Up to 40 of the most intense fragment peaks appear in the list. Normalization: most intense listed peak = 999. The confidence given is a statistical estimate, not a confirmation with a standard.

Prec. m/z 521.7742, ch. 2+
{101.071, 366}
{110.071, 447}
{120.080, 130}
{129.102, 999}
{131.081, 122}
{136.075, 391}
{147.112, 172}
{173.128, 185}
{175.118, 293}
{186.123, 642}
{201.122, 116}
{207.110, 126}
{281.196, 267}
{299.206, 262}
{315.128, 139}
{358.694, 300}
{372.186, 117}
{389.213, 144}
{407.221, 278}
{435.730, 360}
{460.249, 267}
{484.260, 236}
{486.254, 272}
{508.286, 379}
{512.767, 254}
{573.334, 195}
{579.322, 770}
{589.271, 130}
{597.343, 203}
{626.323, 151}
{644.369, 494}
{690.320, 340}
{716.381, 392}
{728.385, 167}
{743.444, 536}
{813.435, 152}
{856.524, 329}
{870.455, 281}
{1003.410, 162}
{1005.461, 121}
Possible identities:
#1 ATGPHAYLGR [almost certain]
Mods: none; Calculated mass: 1041.5356 Da; Protein match: Na(+)-translocating NADH-quinone reductase subunit A (nqrA, Q9KPS1); Protein positions: 309-318; Neutral mass: 1041.534 Da; Stretches of unproven order: Y7-G9
Labelled peaks:
{101.071, 366} (n/a)
{110.071, 447} (immonium H)
{120.080, 130} (n/a)
{129.102, 999} (n/a)
{131.081, 122} (n/a)
{136.075, 391} (immonium Y)
{147.112, 172} (n/a)
{173.128, 185} (n/a)
{175.118, 293} (y1+)
{186.123, 642} (n/a)
{201.122, 116} (n/a)
{207.110, 126} (n/a)
{281.196, 267} (n/a)
{299.206, 262} (n/a)
{315.128, 139} (n/a)
{358.694, 300} (y6++)
{372.186, 117} (n/a)
{389.213, 144} (n/a)
{407.221, 278} (y7++)
{435.730, 360} (y8++)
{460.249, 267} (n/a)
{484.260, 236} (n/a)
{486.254, 272} (y9++)
{508.286, 379} (y4+)
{512.767, 254} (p-H2O++)
{573.334, 195} (n/a)
{579.322, 770} (y5+)
{589.271, 130} (n/a)
{597.343, 203} (n/a)
{626.323, 151} (n/a)
{644.369, 494} (n/a)
{690.320, 340} (n/a)
{716.381, 392} (y6+)
{728.385, 167} (n/a)
{743.444, 536} (n/a)
{813.435, 152} (y7+)
{856.524, 329} (n/a)
{870.455, 281} (y8+)
{1003.410, 162} (n/a)
{1005.461, 121} (n/a)

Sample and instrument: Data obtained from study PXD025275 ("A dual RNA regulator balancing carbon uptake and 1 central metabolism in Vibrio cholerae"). The sample is from Vibrio cholerae O1 biovar El Tor str. N16961. Sample details: material: cell lysate immunoprecipitate; genotype: wild type with SPA-tagged vcdP over-expression plasmid; treatment: anti-FLAG pull-down; medium: LB; time: mid-log phase. Digestion enzyme: trypsin. Instrument and fragmentation method: Q Exactive Plus, HCD.